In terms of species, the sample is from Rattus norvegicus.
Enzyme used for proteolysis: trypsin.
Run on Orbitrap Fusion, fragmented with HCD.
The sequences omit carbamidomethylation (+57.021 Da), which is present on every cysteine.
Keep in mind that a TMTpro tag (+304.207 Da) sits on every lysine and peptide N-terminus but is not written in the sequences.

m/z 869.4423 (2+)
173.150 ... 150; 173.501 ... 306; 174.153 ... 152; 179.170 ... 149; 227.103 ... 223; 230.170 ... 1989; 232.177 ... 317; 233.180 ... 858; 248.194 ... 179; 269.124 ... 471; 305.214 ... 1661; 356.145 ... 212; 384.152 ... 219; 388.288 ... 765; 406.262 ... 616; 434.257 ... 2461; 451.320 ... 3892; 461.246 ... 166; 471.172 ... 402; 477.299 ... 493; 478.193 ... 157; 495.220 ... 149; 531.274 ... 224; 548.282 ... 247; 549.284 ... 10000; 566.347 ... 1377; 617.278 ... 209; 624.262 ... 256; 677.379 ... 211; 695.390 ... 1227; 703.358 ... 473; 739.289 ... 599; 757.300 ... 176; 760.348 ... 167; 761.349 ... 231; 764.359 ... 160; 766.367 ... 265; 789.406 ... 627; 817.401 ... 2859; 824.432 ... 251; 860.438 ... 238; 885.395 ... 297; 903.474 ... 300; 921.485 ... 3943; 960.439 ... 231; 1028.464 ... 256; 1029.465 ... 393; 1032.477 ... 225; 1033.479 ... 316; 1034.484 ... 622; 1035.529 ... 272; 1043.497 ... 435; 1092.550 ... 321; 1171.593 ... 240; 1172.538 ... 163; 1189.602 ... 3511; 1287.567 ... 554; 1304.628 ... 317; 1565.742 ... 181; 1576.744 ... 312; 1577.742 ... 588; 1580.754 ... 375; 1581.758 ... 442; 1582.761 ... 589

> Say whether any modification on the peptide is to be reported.
No modification to report.

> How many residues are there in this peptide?
Length: 10 residues.

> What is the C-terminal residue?
Lysine, K.

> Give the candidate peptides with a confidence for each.
EDPGNPEEDK
Estimated probability: 99%
Could also be: none

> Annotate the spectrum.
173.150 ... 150 ?; 173.501 ... 306 ?; 174.153 ... 152 ?; 179.170 ... 149 ?; 227.103 ... 223 PE internal; 230.170 ... 1989 ?; 232.177 ... 317 ?; 233.180 ... 858 ?; 248.194 ... 179 ?; 269.124 ... 471 PGN internal; 305.214 ... 1661 tag ion; 356.145 ... 212 PEE internal; 384.152 ... 219 DPGN internal; 388.288 ... 765 ?; 406.262 ... 616 a1; 434.257 ... 2461 b1; 451.320 ... 3892 y1; 461.246 ... 166 y5^2+; 471.172 ... 402 PEED internal; 477.299 ... 493 ?; 478.193 ... 157 ?; 495.220 ... 149 PGNPE internal; 531.274 ... 224 b2-H2O; 548.282 ... 247 ?; 549.284 ... 10000 b2; 566.347 ... 1377 y2; 617.278 ... 209 ?; 624.262 ... 256 PGNPEE internal; 677.379 ... 211 y3-H2O; 695.390 ... 1227 y3; 703.358 ... 473 b4; 739.289 ... 599 ?; 757.300 ... 176 ?; 760.348 ... 167 ?; 761.349 ... 231 ?; 764.359 ... 160 ?; 766.367 ... 265 ?; 789.406 ... 627 a5; 817.401 ... 2859 b5; 824.432 ... 251 y4; 860.438 ... 238 precursor-H2O^2+; 885.395 ... 297 ?; 903.474 ... 300 y5-H2O; 921.485 ... 3943 y5; 960.439 ... 231 ?; 1028.464 ... 256 ?; 1029.465 ... 393 ?; 1032.477 ... 225 ?; 1033.479 ... 316 ?; 1034.484 ... 622 ?; 1035.529 ... 272 y6; 1043.497 ... 435 b7; 1092.550 ... 321 y7; 1171.593 ... 240 y8-H2O; 1172.538 ... 163 b8; 1189.602 ... 3511 y8; 1287.567 ... 554 b9; 1304.628 ... 317 y9; 1565.742 ... 181 ?; 1576.744 ... 312 ?; 1577.742 ... 588 ?; 1580.754 ... 375 ?; 1581.758 ... 442 ?; 1582.761 ... 589 ?